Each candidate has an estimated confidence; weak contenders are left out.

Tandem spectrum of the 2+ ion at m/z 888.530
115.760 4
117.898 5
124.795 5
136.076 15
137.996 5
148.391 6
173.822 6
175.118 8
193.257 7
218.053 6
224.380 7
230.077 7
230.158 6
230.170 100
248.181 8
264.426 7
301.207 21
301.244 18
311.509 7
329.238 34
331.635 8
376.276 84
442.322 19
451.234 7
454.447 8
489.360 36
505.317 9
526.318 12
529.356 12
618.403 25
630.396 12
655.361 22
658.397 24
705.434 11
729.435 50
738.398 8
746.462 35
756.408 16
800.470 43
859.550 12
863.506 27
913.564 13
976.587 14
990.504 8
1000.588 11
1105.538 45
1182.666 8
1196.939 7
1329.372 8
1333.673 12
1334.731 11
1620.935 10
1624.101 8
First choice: [TMT6plex]-VLSEAAISASLEK[TMT6plex]
Confidence in the match: confident
Close rivals: none found
Modifications: a TMT 6/10/11-plex tag on the N-terminus and a TMT 6/10/11-plex tag on K13
Formula: C73[13C]8H140N16[15N]2O25
Calculated monoisotopic mass: 1775.0446 Da
Residues the ladder does not order: none
What each peak is:
m/z 230.17: whole tag
m/z 301.24: a1
m/z 329.24: b1
m/z 376.28: y1
m/z 442.32: b2
m/z 505.32: y2
m/z 529.36: b3
m/z 618.40: y3
m/z 658.40: b4
m/z 705.43: y4
m/z 729.44: b5
m/z 800.47: b6
m/z 863.51: y6
m/z 976.59: y7
m/z 1000.59: b8
m/z 1334.73: y11

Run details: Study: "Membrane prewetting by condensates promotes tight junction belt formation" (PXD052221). Sample: Canis lupus familiaris. Recorded for this sample: strain: MDCK-II. The digest was prepared with trypsin. Data acquired on Orbitrap Fusion Lumos.